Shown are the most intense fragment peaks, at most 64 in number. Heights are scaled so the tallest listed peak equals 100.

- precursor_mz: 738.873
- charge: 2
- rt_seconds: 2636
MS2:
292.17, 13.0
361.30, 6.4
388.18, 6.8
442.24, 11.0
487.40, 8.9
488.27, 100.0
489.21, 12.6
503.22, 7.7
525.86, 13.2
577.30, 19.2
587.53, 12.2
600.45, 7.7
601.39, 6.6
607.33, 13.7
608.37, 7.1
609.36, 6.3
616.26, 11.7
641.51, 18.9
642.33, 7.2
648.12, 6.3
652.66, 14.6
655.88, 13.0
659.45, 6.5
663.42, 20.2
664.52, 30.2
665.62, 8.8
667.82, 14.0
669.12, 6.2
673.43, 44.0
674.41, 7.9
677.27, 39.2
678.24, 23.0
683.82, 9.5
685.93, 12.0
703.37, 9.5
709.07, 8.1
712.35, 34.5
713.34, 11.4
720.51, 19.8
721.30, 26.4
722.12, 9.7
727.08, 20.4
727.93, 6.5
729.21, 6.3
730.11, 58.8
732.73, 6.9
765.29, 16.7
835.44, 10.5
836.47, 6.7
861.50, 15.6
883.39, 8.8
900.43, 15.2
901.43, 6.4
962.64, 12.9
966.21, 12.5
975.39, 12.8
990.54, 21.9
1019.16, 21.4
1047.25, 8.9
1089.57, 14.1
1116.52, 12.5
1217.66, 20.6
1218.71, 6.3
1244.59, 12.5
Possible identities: {"MQQVENGLSEKTL": "99%"}
Mods: none
Elemental formula: C61H105N17O23S
Calculated mass: 1475.7290 Da
From protein: Plasma serine protease inhibitor (SERPINA5, P05154)
Precursor neutral mass: 1475.731 Da
Order not fixed by the main ion series: M1-Q2, N6-L8, S9-E10, T12-L13
Fragment annotation: 730.11 (precursor-H2O++); 673.43 (y12++ or b12++); 712.35 (b6-H2O); 664.52 (y12-H2O++ or b12-H2O++); 990.54 (y9); 1217.66 (y11); 577.30 (y5); 861.50 (y8); 900.43 (b8); 1089.57 (y10); 1244.59 (b11); 1116.52 (b10); 616.26 (b5); 883.39 (b8-NH3); 600.45 (y11-H2O++); 388.18 (b3); 901.43 (b8 M+1); 361.30 (y3); 1218.71 (y11 M+1)

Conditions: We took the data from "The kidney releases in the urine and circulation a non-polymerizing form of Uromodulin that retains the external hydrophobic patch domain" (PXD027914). The sample analysed here came from Homo sapiens. Sample details: method: Orbitrap Fusion Lumos, chymotrypsin digest, CID. Protease: chymotrypsin. Fragmentation | CID. Low-resolution MS/MS; allow 0.5 m/z on fragment masses.